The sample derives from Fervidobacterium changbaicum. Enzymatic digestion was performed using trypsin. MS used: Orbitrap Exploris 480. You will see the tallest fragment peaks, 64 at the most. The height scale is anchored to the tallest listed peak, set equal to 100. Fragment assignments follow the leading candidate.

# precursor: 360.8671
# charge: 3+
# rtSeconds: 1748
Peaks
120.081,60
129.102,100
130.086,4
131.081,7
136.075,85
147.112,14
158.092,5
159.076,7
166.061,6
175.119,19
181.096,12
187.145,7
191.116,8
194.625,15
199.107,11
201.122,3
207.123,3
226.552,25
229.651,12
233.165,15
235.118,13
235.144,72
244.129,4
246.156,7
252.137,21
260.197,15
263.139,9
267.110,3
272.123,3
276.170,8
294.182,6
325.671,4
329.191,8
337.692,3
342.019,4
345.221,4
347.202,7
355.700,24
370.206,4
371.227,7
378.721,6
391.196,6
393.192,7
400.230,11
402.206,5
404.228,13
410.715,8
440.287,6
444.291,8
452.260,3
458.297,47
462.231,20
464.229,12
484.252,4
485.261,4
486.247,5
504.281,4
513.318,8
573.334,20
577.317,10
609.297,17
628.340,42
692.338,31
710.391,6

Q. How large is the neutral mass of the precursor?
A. Taking the proton mass 1.00728 off the m/z and then multiplying by 3 gives 1079.579 Da.

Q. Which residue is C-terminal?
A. R, arginine.

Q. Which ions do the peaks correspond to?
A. 175.119 = y1 | 246.156 = y2 | 393.192 = y3 | 464.229 = y4 | 577.317 = y5 | 692.338 = y6 | 410.715 = y7^2 | 484.252 = y8^2 | 504.281 = b4 | 158.092 = y1-NH3 | 329.191 = y3-CH4SO | 400.230 = y4-CH4SO | 513.318 = y5-CH4SO | 628.340 = y6-CH4SO | 378.721 = y7-CH4SO^2 | 402.206 = y7-NH3^2 | 244.129 = b4-NH3^2 | 233.165 = a2 | 391.196 = internal FKD | 120.081 = immonium F

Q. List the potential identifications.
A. IFKDIAM[Oxidation]AR [very strong, 99%]
Probably co-isolated: GTIPHEVIGR (3+, m/z 360.20): 159.076 = b2 | 345.221 = y3 | 444.291 = y4 | 573.334 = y5 | 710.391 = y6